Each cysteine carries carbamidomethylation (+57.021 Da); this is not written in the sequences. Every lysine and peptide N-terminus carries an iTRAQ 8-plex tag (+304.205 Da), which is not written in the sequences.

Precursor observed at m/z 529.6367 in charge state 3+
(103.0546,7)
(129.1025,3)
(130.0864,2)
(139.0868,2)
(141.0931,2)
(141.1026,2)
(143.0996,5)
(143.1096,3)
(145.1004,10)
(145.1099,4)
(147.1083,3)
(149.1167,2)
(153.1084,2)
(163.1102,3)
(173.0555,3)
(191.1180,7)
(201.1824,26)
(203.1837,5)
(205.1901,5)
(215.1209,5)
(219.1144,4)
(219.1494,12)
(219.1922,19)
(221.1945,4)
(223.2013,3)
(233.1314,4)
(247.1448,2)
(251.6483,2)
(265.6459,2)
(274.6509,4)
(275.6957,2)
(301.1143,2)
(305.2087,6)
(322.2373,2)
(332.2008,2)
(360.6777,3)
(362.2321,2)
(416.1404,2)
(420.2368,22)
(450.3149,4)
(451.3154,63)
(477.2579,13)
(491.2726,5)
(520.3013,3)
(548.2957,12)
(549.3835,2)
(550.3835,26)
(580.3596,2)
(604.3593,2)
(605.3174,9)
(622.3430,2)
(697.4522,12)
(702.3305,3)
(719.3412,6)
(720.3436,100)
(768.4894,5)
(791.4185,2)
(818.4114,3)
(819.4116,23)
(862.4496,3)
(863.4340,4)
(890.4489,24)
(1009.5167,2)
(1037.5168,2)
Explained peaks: 451.3154 = y1+; 550.3835 = y2+; 275.6957 = y2++; 697.4522 = y3+; 768.4894 = y4+; 520.3013 = y7++; 420.2368 = b1+; 477.2579 = b2+; 548.2957 = b3+; 605.3174 = b4+; 720.3436 = b5+; 819.4116 = b6+; 890.4489 = b7+; 1037.5168 = b8+; 702.3305 = b5-H2O+; 791.4185 = a6+; 862.4496 = a7+; 1009.5167 = a8+; 173.0555 = internal-GD; 219.1494 = internal-FV-CO; 247.1448 = internal-FV; 301.1143 = internal-GAGD; 305.2087 = intact tag
Match: DGAGDVAFVK - 99%
Precursor mass error: -2.7 ppm
Source protein: Serotransferrin (TF, P02787)
Residues whose order the peaks leave open: none

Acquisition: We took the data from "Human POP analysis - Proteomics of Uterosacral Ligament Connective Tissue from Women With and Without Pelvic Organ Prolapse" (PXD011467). Sample source (organism): Homo sapiens. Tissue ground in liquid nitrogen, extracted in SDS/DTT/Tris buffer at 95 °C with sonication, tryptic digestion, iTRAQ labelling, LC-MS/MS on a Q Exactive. Sample conditions: material: uterosacral ligament connective tissue. The digest was prepared with trypsin. Which instrument? Q Exactive.